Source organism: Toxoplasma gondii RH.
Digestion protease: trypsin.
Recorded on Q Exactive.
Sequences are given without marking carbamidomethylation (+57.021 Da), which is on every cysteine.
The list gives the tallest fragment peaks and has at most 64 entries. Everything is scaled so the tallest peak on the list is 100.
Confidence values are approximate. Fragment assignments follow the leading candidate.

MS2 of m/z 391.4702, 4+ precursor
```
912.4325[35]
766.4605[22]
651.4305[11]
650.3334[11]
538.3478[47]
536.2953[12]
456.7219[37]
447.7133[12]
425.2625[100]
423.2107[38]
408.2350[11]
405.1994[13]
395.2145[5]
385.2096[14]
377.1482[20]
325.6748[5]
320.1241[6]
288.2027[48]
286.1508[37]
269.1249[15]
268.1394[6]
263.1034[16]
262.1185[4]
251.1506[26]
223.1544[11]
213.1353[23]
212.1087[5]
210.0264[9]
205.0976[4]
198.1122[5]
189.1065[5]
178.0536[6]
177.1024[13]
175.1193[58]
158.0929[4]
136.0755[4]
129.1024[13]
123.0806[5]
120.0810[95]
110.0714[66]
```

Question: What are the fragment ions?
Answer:
Imm-H: 110.0714
Imm-F: 120.0810
y1-17: 158.0929
y1: 175.1193
int(GF-28): 177.1024
int(GF): 205.0976
b3^2: 212.1087
y3^2: 213.1353
int(HL-28): 223.1544
int(HL): 251.1506
int(GGF): 262.1185
int(FD): 263.1034
b2-18: 268.1394
b2-17: 269.1249
b2: 286.1508
y2: 288.2027
int(GFD): 320.1241
b6^2: 325.6748
int(GGFD): 377.1482
a3: 395.2145
b3-18: 405.1994
y3-17: 408.2350
b3: 423.2107
y3: 425.2625
b8-18^2: 447.7133
b8^2: 456.7219
b4: 536.2953
y4: 538.3478
b6: 650.3334
y5: 651.4305
y6: 766.4605
b8: 912.4325

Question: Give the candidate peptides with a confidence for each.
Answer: ERHLGGFDIIHLR
Probability correct: 0.99

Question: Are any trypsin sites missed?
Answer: 1 in total, after R2.